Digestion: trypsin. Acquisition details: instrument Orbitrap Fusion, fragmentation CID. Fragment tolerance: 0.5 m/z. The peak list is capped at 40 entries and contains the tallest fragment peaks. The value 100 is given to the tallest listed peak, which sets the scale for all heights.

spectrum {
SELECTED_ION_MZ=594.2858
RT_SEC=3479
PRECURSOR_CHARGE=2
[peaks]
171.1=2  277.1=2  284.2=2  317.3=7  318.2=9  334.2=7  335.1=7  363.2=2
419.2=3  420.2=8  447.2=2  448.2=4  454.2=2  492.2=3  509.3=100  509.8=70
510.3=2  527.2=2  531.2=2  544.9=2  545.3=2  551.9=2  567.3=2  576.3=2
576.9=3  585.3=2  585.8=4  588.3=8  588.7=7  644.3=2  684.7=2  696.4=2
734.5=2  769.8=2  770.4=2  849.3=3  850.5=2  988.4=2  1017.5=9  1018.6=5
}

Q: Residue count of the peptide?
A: 11 amino acid residues.

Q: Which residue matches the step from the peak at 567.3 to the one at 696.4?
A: The residue matching the gap of 129.1 is glutamate (E), residue mass 129.0.

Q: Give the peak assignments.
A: 363.2 is y3 +GMR, 492.2 is y4 +E, 849.3 is y7 +DIE, 1017.5 is y9 +PA, 509.3 is y9^2, 171.1 is b2 +VA, 454.2 is b5 +PAD, 567.3 is b6 +I, 696.4 is b7 +E, 850.5 is y7 isotope, 1018.6 is y9 isotope

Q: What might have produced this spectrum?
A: VAPADIEEGMR [99%]

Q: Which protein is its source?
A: AAA+ ATPase domain-containing protein (AB1Y20_010196, A0AB34K2Y4), residues 126 to 136.